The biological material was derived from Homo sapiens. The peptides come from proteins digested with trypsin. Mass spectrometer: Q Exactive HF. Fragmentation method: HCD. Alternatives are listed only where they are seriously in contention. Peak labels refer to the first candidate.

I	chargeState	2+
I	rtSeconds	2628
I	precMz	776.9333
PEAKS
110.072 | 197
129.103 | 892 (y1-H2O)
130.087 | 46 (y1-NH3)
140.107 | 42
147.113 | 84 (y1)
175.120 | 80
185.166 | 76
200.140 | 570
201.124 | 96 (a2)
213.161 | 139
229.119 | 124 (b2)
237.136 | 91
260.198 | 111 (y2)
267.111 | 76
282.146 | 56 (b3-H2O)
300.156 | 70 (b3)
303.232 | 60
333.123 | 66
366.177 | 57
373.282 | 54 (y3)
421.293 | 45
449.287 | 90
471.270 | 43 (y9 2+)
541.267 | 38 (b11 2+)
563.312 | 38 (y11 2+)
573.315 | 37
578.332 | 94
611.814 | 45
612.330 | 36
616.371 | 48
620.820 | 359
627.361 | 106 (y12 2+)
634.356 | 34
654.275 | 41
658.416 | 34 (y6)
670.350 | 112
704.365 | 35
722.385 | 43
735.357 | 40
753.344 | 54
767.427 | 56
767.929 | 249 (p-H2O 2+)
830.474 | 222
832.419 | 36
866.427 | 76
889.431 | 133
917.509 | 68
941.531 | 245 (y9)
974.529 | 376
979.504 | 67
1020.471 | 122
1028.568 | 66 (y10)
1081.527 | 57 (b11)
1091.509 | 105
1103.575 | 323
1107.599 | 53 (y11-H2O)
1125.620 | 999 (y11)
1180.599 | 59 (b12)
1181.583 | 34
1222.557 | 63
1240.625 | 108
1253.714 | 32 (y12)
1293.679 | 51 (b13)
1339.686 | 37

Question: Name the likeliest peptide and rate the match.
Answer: EVAKPSPGEGEVLLK
Confidence: very strong

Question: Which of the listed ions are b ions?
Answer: b2, b3, b11, b12 and b13.